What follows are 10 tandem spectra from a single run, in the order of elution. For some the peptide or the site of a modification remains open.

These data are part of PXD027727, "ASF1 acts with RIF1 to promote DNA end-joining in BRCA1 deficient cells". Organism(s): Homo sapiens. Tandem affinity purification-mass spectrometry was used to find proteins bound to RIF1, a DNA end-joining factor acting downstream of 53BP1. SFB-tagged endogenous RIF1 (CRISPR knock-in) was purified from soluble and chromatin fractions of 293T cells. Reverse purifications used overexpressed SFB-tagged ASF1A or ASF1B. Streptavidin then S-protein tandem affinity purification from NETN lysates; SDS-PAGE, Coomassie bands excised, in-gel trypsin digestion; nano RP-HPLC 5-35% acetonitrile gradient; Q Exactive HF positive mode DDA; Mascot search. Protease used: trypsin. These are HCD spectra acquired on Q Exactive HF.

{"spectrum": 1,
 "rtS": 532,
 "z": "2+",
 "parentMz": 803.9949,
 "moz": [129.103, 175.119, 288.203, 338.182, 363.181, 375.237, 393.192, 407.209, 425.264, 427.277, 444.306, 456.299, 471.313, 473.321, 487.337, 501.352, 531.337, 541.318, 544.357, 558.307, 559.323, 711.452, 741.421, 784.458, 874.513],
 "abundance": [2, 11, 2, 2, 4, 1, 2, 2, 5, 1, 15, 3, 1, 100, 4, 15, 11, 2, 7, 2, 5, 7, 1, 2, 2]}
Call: no reliable match
Measured neutral mass: 1605.975 Da

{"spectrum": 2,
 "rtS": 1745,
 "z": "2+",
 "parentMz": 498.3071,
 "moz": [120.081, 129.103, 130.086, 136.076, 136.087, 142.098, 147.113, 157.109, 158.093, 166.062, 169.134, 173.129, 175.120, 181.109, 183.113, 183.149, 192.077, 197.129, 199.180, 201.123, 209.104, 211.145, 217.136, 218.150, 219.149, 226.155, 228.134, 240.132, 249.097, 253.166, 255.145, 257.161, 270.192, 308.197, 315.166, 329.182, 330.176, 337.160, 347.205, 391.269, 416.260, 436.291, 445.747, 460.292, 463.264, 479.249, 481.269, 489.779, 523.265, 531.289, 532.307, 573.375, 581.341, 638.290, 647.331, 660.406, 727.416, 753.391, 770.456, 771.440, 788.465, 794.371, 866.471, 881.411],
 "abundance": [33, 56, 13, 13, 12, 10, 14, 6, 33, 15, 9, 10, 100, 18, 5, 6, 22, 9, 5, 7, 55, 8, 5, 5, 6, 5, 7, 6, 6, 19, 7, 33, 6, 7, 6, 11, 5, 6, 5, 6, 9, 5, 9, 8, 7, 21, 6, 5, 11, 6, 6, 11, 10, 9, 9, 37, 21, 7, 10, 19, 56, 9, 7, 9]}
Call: none found
Measured neutral mass: 994.600 Da

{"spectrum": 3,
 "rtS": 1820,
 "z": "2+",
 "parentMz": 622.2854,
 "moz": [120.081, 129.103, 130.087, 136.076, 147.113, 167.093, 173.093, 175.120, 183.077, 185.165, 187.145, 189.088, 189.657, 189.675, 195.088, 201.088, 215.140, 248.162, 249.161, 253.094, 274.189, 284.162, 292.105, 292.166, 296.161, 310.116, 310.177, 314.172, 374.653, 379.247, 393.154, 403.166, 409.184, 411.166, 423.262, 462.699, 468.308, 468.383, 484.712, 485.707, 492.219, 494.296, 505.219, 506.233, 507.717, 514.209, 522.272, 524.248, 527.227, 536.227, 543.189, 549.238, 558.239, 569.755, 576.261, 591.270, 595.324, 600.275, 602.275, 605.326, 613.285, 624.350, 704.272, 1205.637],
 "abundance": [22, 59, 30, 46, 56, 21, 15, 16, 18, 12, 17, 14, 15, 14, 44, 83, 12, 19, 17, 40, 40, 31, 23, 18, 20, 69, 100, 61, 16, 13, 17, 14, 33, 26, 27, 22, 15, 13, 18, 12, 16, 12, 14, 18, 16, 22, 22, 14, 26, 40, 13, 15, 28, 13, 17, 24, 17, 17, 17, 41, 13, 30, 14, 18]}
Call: unidentified
Measured neutral mass: 1242.556 Da

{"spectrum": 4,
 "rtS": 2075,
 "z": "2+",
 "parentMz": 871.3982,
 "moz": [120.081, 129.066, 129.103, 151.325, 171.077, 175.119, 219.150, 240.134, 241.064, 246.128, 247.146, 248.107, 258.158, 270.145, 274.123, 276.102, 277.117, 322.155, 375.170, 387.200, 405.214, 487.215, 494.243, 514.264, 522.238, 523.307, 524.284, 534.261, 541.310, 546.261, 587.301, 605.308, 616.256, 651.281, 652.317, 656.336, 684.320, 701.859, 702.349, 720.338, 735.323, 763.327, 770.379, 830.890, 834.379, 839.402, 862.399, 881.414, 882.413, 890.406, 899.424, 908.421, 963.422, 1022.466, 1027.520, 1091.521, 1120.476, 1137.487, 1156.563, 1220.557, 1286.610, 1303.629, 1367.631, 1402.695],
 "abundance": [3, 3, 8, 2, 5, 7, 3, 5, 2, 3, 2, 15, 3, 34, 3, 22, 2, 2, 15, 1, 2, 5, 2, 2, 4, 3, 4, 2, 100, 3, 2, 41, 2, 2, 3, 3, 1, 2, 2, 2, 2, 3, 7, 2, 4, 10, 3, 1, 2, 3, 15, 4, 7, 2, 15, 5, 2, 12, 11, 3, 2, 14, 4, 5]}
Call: TC[+71.0371]VFEKENDPSVM[+15.9949]R, 90%
Measured neutral mass: 1740.782 Da
Peak labels: y1 175.119, y2 322.155, y5 605.308, y6 720.338, y7 834.379, y8 963.422, y9 1091.521, y9(2+) 546.261, y10 1220.557, y11 1367.631, y11(2+) 684.320, b2 276.102, b3 375.170, b4 522.238, b5 651.281, b7 908.421, b8 1022.466, b9 1137.487, y2-CH4SO 258.158, y5-CH4SO 541.310, y5-H2O 587.301, y6-CH4SO 656.336, y7-CH4SO 770.379, y8-CH4SO 899.424, y9-CH4SO 1027.520, y9-CH4SO(2+) 514.264, y10-CH4SO 1156.563, y11-CH4SO 1303.629, y11-CH4SO(2+) 652.317, y12-CH4SO 1402.695, b7-H2O 890.406, a2 248.107, a4 494.243, precursor-CH4SO(2+) 839.402, precursor-H2O(2+) 862.399, int(FEK-H2O) 387.200, int(FEK) 405.214, int(KEND) 487.215, int(FEKE) 534.261, imm F 120.081

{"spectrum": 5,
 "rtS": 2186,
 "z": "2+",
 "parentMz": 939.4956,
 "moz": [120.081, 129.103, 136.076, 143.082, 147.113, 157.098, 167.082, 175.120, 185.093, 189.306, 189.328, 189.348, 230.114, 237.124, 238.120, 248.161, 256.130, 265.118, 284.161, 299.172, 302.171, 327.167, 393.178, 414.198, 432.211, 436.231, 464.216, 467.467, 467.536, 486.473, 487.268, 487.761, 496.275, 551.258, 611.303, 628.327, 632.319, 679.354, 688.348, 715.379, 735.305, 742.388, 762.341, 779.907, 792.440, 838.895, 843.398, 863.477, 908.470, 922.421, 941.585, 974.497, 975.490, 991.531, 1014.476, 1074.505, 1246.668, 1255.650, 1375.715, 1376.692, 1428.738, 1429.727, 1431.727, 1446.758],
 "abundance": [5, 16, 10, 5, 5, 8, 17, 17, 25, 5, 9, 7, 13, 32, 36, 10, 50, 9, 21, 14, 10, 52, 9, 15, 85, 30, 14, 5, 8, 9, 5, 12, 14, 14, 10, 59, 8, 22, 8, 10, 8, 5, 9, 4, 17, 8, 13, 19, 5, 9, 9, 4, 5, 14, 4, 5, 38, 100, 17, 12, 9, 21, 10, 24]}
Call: not identified
Measured neutral mass: 1876.977 Da

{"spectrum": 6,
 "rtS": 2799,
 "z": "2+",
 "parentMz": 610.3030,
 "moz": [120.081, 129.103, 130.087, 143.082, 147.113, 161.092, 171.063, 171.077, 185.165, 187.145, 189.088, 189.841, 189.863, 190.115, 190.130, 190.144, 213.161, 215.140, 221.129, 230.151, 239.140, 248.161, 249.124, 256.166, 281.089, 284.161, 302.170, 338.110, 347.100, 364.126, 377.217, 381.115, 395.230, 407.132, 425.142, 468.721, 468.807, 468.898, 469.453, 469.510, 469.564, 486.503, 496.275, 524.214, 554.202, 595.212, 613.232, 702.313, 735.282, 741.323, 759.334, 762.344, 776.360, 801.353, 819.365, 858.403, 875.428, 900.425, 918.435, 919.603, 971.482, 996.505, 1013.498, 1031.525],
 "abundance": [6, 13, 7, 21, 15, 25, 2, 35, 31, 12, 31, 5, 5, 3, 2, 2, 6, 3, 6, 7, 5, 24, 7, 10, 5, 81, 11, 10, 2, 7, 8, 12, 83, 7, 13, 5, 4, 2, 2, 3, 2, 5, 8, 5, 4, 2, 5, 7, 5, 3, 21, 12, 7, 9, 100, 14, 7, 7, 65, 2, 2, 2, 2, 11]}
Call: no reliable match
Measured neutral mass: 1218.591 Da

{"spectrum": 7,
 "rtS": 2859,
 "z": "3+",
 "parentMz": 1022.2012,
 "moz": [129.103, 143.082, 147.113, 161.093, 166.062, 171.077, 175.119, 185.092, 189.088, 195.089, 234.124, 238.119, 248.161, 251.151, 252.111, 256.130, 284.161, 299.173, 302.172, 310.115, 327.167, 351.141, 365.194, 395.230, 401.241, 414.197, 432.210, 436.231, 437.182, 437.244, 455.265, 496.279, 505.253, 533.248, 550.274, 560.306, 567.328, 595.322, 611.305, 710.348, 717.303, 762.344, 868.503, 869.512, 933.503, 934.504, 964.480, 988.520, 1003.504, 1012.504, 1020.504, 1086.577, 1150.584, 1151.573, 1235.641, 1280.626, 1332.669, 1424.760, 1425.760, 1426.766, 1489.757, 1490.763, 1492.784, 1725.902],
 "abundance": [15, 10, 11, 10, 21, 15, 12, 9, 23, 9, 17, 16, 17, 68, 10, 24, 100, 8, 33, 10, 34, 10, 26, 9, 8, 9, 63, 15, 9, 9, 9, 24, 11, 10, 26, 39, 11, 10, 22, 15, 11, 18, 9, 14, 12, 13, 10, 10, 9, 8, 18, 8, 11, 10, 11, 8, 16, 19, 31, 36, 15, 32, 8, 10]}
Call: not identified
Measured neutral mass: 3063.582 Da

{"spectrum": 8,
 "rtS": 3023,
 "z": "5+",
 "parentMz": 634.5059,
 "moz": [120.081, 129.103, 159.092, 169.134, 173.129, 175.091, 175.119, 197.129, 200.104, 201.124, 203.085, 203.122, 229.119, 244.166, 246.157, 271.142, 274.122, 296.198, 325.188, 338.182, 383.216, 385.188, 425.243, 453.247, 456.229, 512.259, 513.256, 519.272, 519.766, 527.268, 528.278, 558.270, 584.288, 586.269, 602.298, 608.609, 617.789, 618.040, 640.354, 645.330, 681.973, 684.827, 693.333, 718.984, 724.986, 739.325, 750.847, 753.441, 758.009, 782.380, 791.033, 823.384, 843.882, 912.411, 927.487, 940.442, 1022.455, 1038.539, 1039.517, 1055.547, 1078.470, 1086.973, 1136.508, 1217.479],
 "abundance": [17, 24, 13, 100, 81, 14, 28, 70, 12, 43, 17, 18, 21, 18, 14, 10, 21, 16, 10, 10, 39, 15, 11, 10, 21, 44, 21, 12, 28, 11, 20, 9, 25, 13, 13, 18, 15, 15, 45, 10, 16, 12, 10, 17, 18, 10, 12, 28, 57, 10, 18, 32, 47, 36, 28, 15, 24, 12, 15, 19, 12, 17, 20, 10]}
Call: SIMAAAGVPVVEGYHGEDQSDQC[+71.0371]LKEHAR, 90%
Measured neutral mass: 3167.493 Da
Peak labels: y1 175.119, y2 246.157, y3 383.216, y4 512.259, y5 640.354, y6 753.441, y7 927.487, y8 1055.547, y8(2+) 528.278, y11(2+) 693.333, y12(2+) 750.847, y14(2+) 843.882, y15(2+) 912.411, y15(3+) 608.609, y17(2+) 1022.455, y17(3+) 681.973, y18(2+) 1086.973, y18(3+) 724.986, y19(2+) 1136.508, y19(3+) 758.009, y20(3+) 791.033, y21(3+) 823.384, b2 201.124, b7 602.298, y8-H2O(2+) 519.272, y8-NH3(2+) 519.766, y11-NH3(2+) 684.827, y18-NH3(2+) 1078.470, b4-H2O 385.188, b5-H2O 456.229, b6-H2O 527.268, b7-H2O 584.288, a2 173.129, int(VP-CO) 169.134, int(MA-CO) 175.091, int(VP) 197.129, int(AAG) 200.104, int(MA) 203.085, int(VE) 229.119, int(AAAG) 271.142, int(MAA) 274.122, int(VPV) 296.198, int(AGVP) 325.188, int(PVVE) 425.243, int(PVVEGY) 645.330

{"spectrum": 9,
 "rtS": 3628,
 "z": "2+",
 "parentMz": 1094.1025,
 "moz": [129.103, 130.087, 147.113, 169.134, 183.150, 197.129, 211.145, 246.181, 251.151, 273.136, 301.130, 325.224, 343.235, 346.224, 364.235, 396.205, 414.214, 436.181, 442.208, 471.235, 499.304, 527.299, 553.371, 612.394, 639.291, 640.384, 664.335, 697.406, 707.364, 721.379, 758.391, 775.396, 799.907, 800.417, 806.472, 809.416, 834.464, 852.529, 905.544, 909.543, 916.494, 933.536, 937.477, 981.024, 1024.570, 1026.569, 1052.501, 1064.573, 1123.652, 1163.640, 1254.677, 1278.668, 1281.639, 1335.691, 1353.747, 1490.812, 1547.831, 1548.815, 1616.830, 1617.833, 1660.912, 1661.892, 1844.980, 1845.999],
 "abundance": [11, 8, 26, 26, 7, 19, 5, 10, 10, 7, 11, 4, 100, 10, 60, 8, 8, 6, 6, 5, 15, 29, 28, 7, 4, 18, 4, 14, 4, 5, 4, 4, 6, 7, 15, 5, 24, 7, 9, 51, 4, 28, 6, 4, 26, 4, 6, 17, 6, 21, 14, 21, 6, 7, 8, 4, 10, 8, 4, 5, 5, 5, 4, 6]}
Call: no peptide assigned
Measured neutral mass: 2186.190 Da

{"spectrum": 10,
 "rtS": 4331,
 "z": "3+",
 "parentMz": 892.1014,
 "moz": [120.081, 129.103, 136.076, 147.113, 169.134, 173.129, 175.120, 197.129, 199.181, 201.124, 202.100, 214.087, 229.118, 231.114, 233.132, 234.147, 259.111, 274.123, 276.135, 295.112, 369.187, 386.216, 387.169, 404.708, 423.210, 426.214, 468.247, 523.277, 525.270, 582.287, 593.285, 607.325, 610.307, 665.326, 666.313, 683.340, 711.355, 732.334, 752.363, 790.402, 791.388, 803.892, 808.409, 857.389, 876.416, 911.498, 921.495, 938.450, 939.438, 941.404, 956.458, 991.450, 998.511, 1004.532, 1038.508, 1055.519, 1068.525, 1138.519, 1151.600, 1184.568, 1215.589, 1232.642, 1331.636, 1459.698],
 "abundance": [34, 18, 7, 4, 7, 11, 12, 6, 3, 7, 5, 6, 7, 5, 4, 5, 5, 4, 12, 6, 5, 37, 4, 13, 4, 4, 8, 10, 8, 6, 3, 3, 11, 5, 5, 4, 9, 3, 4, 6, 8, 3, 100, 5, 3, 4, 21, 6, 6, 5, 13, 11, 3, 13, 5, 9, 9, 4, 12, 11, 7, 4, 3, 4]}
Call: [-17.0265]-QLKDNTC[+71.0371]VVEFQFM[+15.9949]LPTSHPNR, 90%
Measured neutral mass: 2673.282 Da
Peak labels: y1 175.120, y3 386.216, y4 523.277, y5 610.307, y6 711.355, y7 808.409, y7(2+) 404.708, y8 921.495, y9 1068.525, y10 1215.589, b4 468.247, b5 582.287, b6 683.340, b7 857.389, b8 956.458, b9 1055.519, b10 1184.568, b11 1331.636, b11(2+) 666.313, b12 1459.698, b13(2+) 803.892, y3-NH3 369.187, y5-NH3 593.285, y7-H2O 790.402, y7-NH3 791.388, y9-CH4SO 1004.532, y10-CH4SO 1151.600, b6-H2O 665.326, b8-H2O 938.450, b8-NH3 939.438, b9-NH3 1038.508, a2 197.129, int(VE-CO) 201.124, int(VE) 229.118, int(C[+71.0371]V) 274.123, int(FQ) 276.135, int(FM[+15.9949]) 295.112, imm F 120.081